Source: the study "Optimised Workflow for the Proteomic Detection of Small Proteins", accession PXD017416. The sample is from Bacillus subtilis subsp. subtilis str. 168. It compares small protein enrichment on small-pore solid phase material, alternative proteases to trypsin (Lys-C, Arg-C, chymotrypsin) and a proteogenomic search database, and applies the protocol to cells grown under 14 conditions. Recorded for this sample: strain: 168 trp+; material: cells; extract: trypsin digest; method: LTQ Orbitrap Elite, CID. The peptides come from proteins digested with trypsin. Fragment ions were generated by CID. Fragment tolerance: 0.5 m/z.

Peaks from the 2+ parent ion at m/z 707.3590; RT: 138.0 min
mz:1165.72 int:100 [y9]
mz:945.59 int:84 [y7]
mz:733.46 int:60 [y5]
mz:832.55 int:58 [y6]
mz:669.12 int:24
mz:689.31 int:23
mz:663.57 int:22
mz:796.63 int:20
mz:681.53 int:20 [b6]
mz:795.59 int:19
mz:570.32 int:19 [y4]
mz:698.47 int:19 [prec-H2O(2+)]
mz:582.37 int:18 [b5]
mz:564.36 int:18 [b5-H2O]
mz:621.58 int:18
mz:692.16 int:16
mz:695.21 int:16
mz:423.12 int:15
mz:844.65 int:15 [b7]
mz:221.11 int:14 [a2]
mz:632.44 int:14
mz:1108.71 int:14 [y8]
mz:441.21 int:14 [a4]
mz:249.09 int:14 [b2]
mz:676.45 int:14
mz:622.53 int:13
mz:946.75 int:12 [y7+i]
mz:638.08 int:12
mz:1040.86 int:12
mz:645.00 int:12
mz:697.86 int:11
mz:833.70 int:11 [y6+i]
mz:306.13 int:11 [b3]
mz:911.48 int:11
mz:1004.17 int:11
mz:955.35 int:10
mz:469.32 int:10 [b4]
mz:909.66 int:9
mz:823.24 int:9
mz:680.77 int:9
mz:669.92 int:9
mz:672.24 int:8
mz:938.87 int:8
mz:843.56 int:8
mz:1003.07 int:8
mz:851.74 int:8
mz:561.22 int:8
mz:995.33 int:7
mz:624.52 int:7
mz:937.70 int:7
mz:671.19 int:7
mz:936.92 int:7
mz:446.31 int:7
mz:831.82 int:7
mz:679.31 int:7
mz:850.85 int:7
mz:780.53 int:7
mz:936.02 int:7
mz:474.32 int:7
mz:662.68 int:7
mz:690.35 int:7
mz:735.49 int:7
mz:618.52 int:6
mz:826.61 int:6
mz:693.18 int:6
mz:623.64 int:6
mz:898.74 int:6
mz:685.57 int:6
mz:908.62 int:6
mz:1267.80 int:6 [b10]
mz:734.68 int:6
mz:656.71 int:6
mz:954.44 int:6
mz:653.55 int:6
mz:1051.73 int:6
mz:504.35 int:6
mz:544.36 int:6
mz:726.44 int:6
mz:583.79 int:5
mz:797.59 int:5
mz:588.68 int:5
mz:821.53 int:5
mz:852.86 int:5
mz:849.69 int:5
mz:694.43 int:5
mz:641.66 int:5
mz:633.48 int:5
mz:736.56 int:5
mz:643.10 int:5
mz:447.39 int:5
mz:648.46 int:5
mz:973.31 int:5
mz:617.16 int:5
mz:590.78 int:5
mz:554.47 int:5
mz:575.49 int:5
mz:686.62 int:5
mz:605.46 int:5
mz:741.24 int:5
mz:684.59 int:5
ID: TFGYLVYFFEK
Conf.: very strong
Theoretical neutral mass: 1412.7016 Da
Precursor mass error: +1.3 ppm
Bonds covered: 7 of 10
Protein's organism: Bacillus subtilis
Measured neutral mass: 1412.703 Da
Specificity: one end was not made by the enzyme
Stretches of unproven order: T1-F2, F8-E10